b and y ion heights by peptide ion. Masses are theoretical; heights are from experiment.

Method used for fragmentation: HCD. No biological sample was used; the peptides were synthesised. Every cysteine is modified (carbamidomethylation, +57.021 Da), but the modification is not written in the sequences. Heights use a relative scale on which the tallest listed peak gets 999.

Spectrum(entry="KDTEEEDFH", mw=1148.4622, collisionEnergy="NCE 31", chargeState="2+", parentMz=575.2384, peaks=[(156.077,999,"y1"),(244.129,140,"b2"),(303.145,579,"y2"),(418.172,90,"y3"),(474.219,30,"b4"),(547.215,80,"y4"),(603.262,30,"b5"),(676.257,120,"y5"),(732.305,50,"b6"),(805.300,90,"y6"),(847.332,350,"b7"),(906.348,270,"y7"),(994.400,180,"b8"),(1021.375,370,"y8")])

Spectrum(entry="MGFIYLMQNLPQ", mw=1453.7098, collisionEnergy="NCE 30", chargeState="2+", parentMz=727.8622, peaks=[(147.076,180,"y1"),(189.069,20,"b2"),(244.129,999,"y2"),(336.138,120,"b3"),(357.213,40,"y3"),(449.222,30,"b4"),(599.315,10,"y5"),(612.285,70,"b5"),(725.369,60,"b6"),(856.410,20,"b7"),(984.468,20,"b8"),(1098.511,30,"b9"),(1211.595,40,"b10")])

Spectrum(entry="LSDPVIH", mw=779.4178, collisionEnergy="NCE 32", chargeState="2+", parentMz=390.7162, peaks=[(156.077,999,"y1"),(201.123,130,"b2"),(233.145,80,"y4++"),(269.161,729,"y2"),(316.150,30,"b3"),(368.229,60,"y3"),(465.282,539,"y4"),(512.271,90,"b5"),(580.309,90,"y5"),(667.341,150,"y6")])

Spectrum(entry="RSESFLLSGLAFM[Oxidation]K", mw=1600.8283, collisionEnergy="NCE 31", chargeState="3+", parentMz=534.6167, peaks=[(147.113,40,"y1"),(294.148,100,"y2"),(313.173,20,"y5++"),(360.687,40,"b6++"),(373.183,20,"b3"),(385.199,40,"y7++"),(417.229,30,"b7++"),(441.217,140,"y3"),(441.741,10,"y8++"),(460.215,100,"b4"),(460.745,30,"b8++"),(512.254,240,"y4"),(607.283,689,"b5"),(625.338,90,"y5"),(682.359,250,"y6"),(720.367,999,"b6"),(769.391,460,"y7"),(833.452,200,"b7"),(882.475,120,"y8"),(920.484,20,"b8"),(977.505,110,"b9")])

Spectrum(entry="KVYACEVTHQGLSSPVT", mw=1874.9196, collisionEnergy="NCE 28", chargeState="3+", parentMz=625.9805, peaks=[(110.071,34,"immonium H"),(120.066,796,"y1"),(219.134,51,"y2"),(228.171,51,"b2"),(316.187,186,"y3"),(391.234,17,"b3"),(462.271,34,"b4"),(463.241,34,"y9++"),(608.793,119,"b10++"),(637.303,423,"b11++"),(693.845,406,"b12++"),(737.361,288,"b13++"),(743.354,51,"y14++"),(751.344,51,"b6"),(780.877,999,"b14++"),(829.404,102,"b15++"),(850.413,68,"b7"),(878.938,491,"b16++")])

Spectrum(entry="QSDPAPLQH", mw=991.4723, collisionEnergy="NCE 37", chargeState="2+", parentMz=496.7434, peaks=[(156.077,999,"y1"),(216.098,90,"b2"),(247.640,80,"y4++"),(284.135,230,"y2"),(331.125,60,"b3"),(331.685,90,"y6++"),(397.219,120,"y3"),(428.178,10,"b4"),(494.272,999,"y4"),(499.215,20,"b5"),(565.309,180,"y5"),(662.362,260,"y6"),(709.352,20,"b7"),(777.389,20,"y7"),(864.421,10,"y8")])

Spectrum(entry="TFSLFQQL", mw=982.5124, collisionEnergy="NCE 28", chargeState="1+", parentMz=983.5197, peaks=[(132.102,73,"y1"),(249.123,636,"b2"),(260.160,999,"y2"),(336.155,799,"b3"),(388.219,745,"y3"),(449.239,599,"b4"),(535.287,563,"y4"),(596.308,636,"b5"),(648.372,200,"y5"),(724.366,672,"b6"),(735.404,182,"y6"),(852.425,454,"b7")])

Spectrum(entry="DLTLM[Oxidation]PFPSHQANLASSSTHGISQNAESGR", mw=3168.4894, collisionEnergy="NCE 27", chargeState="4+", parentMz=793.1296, peaks=[(229.118,120,"b2"),(319.172,36,"y3"),(330.166,169,"b3"),(443.250,60,"b4"),(448.215,12,"y4"),(519.252,24,"y5"),(578.279,72,"y11++"),(590.285,84,"b5"),(633.295,24,"y6"),(672.319,12,"y13++"),(715.835,36,"y14++"),(718.009,60,"y21+++"),(747.020,12,"y22+++"),(759.351,84,"y15++"),(761.354,24,"y7"),(779.371,554,"y23+++"),(794.869,84,"y16++"),(828.393,132,"y24+++"),(848.386,96,"y8"),(851.411,36,"y17++"),(860.744,999,"y25+++"),(908.433,72,"y18++"),(909.756,409,"y26+++"),(943.951,108,"y19++"),(947.451,120,"y27+++"),(961.470,24,"y9"),(981.133,144,"y28+++"),(1007.981,48,"y20++"),(1018.491,120,"y10"),(1076.510,36,"y21++"),(1120.026,24,"y22++"),(1155.550,36,"y11"),(1168.552,180,"y23++"),(1256.598,12,"y12"),(1290.613,60,"y25++")])

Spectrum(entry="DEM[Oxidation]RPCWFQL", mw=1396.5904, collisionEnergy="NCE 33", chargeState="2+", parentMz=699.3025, peaks=[(132.102,318,"y1"),(245.077,220,"b2"),(260.160,527,"y2"),(392.112,88,"b3"),(403.152,121,"b6++"),(407.229,121,"y3"),(496.192,461,"b7++"),(548.213,527,"b4"),(569.726,384,"b8++"),(633.755,121,"b9++"),(645.266,44,"b5"),(805.297,680,"b6"),(850.392,44,"y6"),(991.376,999,"b7"),(1006.493,77,"y7"),(1138.444,680,"b8"),(1153.528,22,"y8"),(1266.503,88,"b9")])

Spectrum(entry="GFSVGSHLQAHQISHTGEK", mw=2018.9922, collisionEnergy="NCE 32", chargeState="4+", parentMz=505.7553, peaks=[(147.113,140,"y1"),(205.097,430,"b2"),(276.155,20,"y2"),(286.145,20,"y5++"),(292.129,120,"b3"),(333.177,100,"y3"),(386.203,10,"y7++"),(434.225,190,"y4"),(450.233,210,"y8++"),(492.749,10,"b10++"),(495.923,170,"y13+++"),(518.762,140,"y9++"),(524.934,150,"y14+++"),(543.941,919,"y15+++"),(554.281,90,"y10++"),(571.283,220,"y5"),(576.964,390,"y16+++"),(605.975,939,"y17+++"),(618.310,120,"y11++"),(625.303,20,"b18+++"),(658.315,390,"y6"),(674.852,320,"y12++"),(743.381,240,"y13++"),(771.400,360,"y7"),(786.898,120,"y14++"),(815.408,999,"y15++"),(899.458,190,"y8"),(1036.517,50,"y9"),(1107.554,50,"y10"),(1235.613,30,"y11")])

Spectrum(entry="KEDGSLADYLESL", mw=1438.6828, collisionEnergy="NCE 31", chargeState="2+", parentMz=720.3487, peaks=[(132.102,380,"y1"),(219.134,999,"y2"),(258.145,20,"b2"),(348.177,90,"y3"),(351.177,10,"b7++"),(373.172,60,"b3"),(408.690,80,"b8++"),(430.193,10,"b4"),(461.261,30,"y4"),(490.222,100,"b9++"),(517.225,50,"b5"),(546.764,50,"b10++"),(611.285,30,"b11++"),(624.324,20,"y5"),(630.309,120,"b6"),(654.801,30,"b12++"),(701.346,180,"b7"),(816.373,509,"b8"),(979.437,699,"b9"),(1092.521,430,"b10"),(1221.563,360,"b11"),(1308.595,40,"b12")])

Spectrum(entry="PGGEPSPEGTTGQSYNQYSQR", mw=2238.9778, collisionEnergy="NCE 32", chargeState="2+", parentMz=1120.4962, peaks=[(155.081,110,"b2"),(175.119,250,"y1"),(212.103,120,"b3"),(341.146,999,"b4"),(390.210,300,"y3"),(438.198,90,"b5"),(525.230,400,"b6"),(553.273,100,"y4"),(751.326,110,"b8"),(858.385,470,"y15++"),(950.427,400,"y17++"),(958.438,110,"y7"),(1045.470,290,"y8"),(1173.528,110,"y9"),(1230.550,130,"y10"),(1331.597,350,"y11"),(1489.667,280,"y13"),(1715.762,120,"y15")])

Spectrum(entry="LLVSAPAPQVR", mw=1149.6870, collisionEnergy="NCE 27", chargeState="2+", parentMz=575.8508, peaks=[(175.119,10,"y1"),(227.175,589,"b2"),(326.244,120,"b3"),(334.198,130,"y6++"),(369.716,80,"y7++"),(413.276,40,"b4"),(462.767,40,"y9++"),(484.313,90,"b5"),(499.299,60,"y4"),(570.336,20,"y5"),(667.389,999,"y6"),(738.426,110,"y7"),(825.458,340,"y8"),(924.526,180,"y9")])